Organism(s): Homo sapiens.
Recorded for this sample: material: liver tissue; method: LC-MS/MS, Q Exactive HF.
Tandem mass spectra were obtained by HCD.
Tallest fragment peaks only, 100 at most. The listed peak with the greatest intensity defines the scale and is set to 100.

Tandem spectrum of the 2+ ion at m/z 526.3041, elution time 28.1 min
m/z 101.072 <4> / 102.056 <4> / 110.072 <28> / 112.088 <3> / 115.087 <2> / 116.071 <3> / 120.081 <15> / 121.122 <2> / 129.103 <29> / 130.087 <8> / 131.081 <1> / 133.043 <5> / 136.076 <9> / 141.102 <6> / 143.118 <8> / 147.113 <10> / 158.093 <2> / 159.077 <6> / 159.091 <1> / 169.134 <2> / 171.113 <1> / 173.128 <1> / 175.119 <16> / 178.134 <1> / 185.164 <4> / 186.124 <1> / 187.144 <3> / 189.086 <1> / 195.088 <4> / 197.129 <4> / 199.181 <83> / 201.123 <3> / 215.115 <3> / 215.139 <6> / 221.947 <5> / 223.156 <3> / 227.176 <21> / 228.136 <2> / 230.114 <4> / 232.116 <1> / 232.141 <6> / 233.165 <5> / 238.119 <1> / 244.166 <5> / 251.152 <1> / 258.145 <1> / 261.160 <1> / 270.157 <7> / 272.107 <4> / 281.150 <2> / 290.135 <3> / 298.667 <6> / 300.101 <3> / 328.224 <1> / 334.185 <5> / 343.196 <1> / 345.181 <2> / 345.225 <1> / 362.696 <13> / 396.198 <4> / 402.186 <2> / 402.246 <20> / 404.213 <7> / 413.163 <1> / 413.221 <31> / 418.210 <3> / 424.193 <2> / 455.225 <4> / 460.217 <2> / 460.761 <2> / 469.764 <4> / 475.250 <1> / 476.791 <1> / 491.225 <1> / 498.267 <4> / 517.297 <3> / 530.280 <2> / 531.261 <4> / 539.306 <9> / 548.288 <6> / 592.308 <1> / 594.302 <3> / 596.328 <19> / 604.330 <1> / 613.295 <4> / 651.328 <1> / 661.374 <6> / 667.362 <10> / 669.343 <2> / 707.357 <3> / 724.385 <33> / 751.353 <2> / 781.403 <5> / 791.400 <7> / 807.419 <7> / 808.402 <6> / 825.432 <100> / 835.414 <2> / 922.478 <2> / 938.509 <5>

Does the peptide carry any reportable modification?
No.

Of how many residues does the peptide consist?
Residue count: 11.

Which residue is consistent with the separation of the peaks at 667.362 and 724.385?
The match is glycine (G): gap 57.023, residue mass 57.021.

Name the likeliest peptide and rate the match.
{"LITGAGHGIGR": 0.99}

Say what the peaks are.
H immonium	110.07
R-NH3 immonium	112.09
internal-TG-CO	131.08
internal-GI-CO	143.12
y1-NH3+	158.09
internal-TG	159.08
internal-GI	171.11
y1+	175.12
internal-IT-CO	187.14
internal-GH	195.09
internal-IT-H2O	197.13
a2+	199.18
y2-NH3+	215.12
internal-IT	215.14
b2+	227.18
internal-GIG	228.14
internal-TGA	230.11
y2+	232.14
y5++	270.16
y6++	298.67
b3+	328.22
y7++	334.19
internal-ITGA	343.20
y3+	345.23
y8++	362.70
y4+	402.25
y9-H2O++	404.21
y9++	413.22
y10-H2O++	460.76
y10++	469.76
precursor-H2O++	517.30
y5+	539.31
y6+	596.33
y7+	667.36
y8-NH3+	707.36
y8+	724.39
y9-H2O+	807.42
y9-NH3+	808.40
y9+	825.43
y10+	938.51

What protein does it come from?
17-beta-hydroxysteroid dehydrogenase 13 (HSD17B13, Q7Z5P4), residues 40 to 50; it is shared, with other genes numbering 1.

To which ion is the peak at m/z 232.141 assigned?
m/z 232.141, ion y2+, the last 2 residues (GR), charge 1+.